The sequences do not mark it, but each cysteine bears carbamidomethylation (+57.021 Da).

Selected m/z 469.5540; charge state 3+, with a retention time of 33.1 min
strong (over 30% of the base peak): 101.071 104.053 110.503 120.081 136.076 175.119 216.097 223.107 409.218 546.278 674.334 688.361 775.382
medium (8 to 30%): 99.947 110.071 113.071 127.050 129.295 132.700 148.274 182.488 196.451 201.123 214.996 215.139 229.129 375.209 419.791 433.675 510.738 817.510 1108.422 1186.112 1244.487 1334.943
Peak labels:
* 101.07 = Imm-Q
* 104.05 = Imm-M
* 110.07 = Imm-H
* 136.08 = Imm-Y
* 175.12 = y1
* 216.10 = TGG internal
* 229.13 = y2-NH3
* 409.22 = y3
* 510.74 = y9²⁺
* 546.28 = y4
* 674.33 = y5
* 775.38 = y6
Proposed peptide: GDLTGGMTQHYAR, probability 0.99
Modifications: none
Calculated mass: 1405.6408 Da
Error: -0.5 ppm
Share of listed intensity explained: 40%
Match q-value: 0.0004
Organism: Sparus aurata
Neutral mass: 1405.640 Da

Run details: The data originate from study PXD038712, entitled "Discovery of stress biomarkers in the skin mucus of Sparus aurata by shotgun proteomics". Material from Sparus aurata was analysed. Recorded for this sample: material: skin mucus; treatment: hypoxia. Cleaved with trypsin. Data were collected on Q Exactive.